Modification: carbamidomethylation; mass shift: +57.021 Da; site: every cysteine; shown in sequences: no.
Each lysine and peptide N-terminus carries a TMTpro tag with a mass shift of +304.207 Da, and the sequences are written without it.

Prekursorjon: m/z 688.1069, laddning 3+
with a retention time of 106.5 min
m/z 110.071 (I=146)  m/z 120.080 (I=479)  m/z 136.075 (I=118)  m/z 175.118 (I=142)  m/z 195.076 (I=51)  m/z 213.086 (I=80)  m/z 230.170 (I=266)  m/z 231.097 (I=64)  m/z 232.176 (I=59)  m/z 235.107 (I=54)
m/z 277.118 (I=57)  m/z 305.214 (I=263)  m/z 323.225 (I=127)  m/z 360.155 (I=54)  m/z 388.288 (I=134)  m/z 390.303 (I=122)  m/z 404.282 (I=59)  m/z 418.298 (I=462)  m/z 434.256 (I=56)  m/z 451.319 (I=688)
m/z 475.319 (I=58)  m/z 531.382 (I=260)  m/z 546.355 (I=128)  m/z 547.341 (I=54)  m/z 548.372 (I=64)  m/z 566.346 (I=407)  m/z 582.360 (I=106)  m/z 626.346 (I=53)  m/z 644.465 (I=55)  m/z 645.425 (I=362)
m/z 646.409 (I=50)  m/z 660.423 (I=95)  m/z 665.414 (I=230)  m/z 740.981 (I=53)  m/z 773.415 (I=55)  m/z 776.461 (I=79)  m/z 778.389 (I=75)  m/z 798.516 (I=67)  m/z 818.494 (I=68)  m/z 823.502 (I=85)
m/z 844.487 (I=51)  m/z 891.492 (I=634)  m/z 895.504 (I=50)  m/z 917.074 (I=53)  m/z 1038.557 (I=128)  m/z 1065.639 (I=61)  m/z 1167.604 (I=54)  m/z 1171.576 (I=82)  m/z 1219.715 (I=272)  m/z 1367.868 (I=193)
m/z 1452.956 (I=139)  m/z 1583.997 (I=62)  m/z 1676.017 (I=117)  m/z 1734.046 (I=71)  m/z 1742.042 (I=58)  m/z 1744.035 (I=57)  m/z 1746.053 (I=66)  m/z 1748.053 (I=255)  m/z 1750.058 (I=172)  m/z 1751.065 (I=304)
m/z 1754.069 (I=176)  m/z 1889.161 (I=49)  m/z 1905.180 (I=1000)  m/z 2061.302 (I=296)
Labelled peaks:
- y(1), 451.319
- y(2), 582.360
- y(5), 823.502
- b(1), 418.298
- b(2), 546.355
- b(10), 1367.868
- b(11)++, 740.981
- b(4)-NH3, 798.516
- a(1), 390.303
- whole tag, 305.214
Sequence: LQLRPTLIAGIMK (0.99)
Explained intensity: 21%
Bonds covered: 6 of 12
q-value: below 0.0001
Protein: Glutathione S-transferase kappa 1 (Gstk1, Q9DCM2)
Likely co-fragmented peptide: ILNMDFETEVDK (3+, m/z 688.04): b(2) 531.382, y(2) 566.346, b(3) 645.425, y(3) 665.414, b(4) 776.461, b(5) 891.492, y(5) 895.504, b(6) 1038.557, b(7) 1167.604

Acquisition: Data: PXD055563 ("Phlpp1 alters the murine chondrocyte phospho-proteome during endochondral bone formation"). Material from Mus musculus was analysed. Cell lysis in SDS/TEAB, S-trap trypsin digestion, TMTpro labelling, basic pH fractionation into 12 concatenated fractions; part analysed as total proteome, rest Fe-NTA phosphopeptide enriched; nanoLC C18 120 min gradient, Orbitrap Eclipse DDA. Enzyme: trypsin.